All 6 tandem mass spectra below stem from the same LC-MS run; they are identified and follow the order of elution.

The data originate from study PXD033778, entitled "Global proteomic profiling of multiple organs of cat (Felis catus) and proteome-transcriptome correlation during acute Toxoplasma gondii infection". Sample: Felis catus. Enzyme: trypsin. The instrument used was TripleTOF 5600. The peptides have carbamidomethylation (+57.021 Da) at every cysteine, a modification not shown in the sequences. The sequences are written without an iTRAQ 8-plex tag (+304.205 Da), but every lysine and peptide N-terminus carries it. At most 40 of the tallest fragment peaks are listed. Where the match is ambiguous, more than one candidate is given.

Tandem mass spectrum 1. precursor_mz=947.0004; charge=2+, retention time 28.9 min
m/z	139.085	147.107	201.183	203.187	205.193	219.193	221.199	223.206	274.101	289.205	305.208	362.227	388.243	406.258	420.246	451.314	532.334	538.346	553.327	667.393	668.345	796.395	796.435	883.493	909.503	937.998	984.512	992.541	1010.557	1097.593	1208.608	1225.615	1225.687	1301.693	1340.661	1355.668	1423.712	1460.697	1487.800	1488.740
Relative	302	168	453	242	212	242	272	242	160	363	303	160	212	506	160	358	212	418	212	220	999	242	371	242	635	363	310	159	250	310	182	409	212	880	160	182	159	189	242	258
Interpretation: TFDQLTSEESK
P(correct): 0.99
Ions assigned: 668.345 b3 | 909.503 b5 | 406.258 b1 | 538.346 y2 | 796.435 y4 | 937.998 p-H2O++ | 451.314 y1 | 984.512 y6 | 1097.593 b7 | 1010.557 b6 | 667.393 y3 | 553.327 b2 | 1208.608 b8-H2O | 1355.668 b9 | 1340.661 y9 | 992.541 b6-H2O

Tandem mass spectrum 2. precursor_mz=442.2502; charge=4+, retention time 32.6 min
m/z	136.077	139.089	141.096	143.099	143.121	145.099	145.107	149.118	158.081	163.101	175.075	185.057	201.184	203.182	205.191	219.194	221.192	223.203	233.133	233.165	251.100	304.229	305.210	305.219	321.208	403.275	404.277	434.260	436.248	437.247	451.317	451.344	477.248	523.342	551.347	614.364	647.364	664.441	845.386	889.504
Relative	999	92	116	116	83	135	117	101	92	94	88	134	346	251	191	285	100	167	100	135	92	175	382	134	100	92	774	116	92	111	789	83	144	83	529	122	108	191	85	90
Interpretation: VFLATNSDYK
P(correct): 0.90
Ions assigned: 136.077 imm(Y) | 451.317 y1 | 404.277 b1 | 551.347 b2 | 305.210 whole tag | 664.441 b3

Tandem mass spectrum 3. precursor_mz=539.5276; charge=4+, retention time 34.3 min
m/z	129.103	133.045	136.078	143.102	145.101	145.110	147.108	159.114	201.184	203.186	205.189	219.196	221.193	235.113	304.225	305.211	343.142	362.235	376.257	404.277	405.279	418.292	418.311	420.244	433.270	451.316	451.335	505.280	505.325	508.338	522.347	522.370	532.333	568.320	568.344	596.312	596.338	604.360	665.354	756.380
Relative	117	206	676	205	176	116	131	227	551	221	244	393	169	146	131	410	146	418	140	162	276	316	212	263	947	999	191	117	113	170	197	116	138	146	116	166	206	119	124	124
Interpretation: GAYCLSVSDFDNAK
P(correct): 0.90
Ions assigned: 451.316 y1 | 433.270 b2 | 136.078 imm(Y) | 362.235 b1 | 305.211 whole tag | 405.279 a2 | 596.338 b3 | 522.347 y2 | 756.380 b4 | 568.344 a3 | 505.325 y2-NH3

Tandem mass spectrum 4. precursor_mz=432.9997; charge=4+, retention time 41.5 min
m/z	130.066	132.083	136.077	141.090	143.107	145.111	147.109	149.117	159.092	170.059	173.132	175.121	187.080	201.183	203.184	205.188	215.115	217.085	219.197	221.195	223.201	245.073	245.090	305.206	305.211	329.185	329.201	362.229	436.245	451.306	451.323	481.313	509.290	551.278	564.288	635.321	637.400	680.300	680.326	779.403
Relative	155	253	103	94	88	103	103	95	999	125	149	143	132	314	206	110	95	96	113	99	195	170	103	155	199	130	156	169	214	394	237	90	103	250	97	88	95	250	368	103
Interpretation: MEDLVETKR
P(correct): 0.90
Ions assigned: 680.326 b3 | 436.245 b1 | 305.211 whole tag | 175.121 y1

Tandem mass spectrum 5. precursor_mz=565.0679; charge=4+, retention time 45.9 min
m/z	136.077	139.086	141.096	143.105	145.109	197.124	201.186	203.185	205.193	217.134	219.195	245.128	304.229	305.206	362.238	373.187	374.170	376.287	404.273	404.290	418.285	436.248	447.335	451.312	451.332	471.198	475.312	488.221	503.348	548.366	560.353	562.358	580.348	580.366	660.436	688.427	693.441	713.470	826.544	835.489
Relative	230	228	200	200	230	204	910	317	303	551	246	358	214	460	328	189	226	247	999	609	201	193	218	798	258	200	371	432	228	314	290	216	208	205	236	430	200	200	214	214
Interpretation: VVGQFPFQDIELEK
P(correct): 0.90
Ions assigned: 451.312 y1 | 688.427 b4 | 376.287 a1 | 660.436 a4 | 503.348 b2 | 562.358 y2-H2O | 835.489 b5 | 580.366 y2 | 693.441 y3

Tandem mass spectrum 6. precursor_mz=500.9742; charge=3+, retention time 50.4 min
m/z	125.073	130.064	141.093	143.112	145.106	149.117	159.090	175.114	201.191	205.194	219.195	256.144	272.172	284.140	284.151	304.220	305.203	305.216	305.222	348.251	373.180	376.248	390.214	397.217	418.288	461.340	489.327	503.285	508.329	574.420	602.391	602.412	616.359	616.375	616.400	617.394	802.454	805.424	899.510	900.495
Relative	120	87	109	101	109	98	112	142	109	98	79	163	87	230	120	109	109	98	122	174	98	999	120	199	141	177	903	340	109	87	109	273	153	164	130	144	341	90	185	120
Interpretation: ALLPWLLSQR
P(correct): 0.99
Ions assigned: 376.248 b1 | 489.327 b2 | 802.454 y6 | 503.285 y4 | 602.412 b3 | 284.140 int PW | 899.510 y7 | 461.340 a2 | 348.251 a1 | 616.375 y5 | 256.144 int PW-CO | 390.214 y3 | 159.090 imm(W) | 373.180 y3-NH3 | 574.420 a3